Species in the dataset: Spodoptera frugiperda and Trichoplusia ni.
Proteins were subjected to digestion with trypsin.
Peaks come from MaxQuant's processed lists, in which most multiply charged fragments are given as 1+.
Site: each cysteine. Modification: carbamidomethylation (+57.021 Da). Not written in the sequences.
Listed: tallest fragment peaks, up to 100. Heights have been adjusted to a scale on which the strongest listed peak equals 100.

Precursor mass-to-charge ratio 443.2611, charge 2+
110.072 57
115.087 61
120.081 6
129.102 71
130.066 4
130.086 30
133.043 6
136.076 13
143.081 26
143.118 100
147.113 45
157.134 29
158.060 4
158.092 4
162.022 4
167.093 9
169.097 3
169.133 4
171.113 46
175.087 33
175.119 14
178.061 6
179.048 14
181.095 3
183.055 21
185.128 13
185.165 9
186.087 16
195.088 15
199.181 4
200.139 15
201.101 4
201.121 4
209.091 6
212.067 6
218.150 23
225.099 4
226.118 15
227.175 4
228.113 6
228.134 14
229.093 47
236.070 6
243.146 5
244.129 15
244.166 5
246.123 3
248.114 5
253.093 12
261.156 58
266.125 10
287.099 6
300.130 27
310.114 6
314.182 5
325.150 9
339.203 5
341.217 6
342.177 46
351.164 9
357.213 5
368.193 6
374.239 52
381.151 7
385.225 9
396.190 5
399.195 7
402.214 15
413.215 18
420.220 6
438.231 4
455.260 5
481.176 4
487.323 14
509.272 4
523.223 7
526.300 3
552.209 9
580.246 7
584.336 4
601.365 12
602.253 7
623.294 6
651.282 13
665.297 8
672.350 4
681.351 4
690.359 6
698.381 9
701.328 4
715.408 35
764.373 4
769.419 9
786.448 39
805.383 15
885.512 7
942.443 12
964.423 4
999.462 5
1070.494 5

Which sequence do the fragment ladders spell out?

The uncharged mass of the precursor at m/z 443.2611 (2+) is 884.508 Da.

From the C-terminus, the y series, with water plus one proton (19.018) as its origin:
y1 147.113: +128.095 = K
y2 261.156: +114.043 = N
y3 374.239: +113.083 = L/I
y4 487.323: +113.084 = L/I
y5 601.365: +114.042 = N
y6 715.408: +114.043 = N
y7 786.448: +71.040 = A
Delta (MH+ - last y): 99.07 = V

Here is the b series, read from the N-terminus and starting from a proton (1.007):
b2 171.113: +170.106 = a gap, perhaps A + V, or G + L/I
b4 399.195: +228.082 = a gap, perhaps M + P, or N + N

The peptide assignment is VANNILNK, for which the calculated mass is 884.508 Da. Caveat: nothing in these steps tells L from I.

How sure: 0.99
Peak assignments: {"a2": 143.118, "y1-H2O": 129.102, "y2": 261.156, "y3": 374.239, "b2": 171.113, "internal-NNI": 342.177, "y1": 147.113, "y7": 786.448, "y6": 715.408, "y1-NH3": 130.086, "internal-ANN": 300.130, "internal-ANNI": 413.215, "y2-NH3": 244.129, "y4": 487.323, "y5": 601.365, "y6-NH3": 698.381, "y7-NH3": 769.419, "b4": 399.195, "p": 885.512, "internal-NIL": 341.217, "y2-H2O": 243.146, "internal-NNIL": 455.260, "y3-NH3": 357.213, "y4++": 244.166, "y5-NH3": 584.336}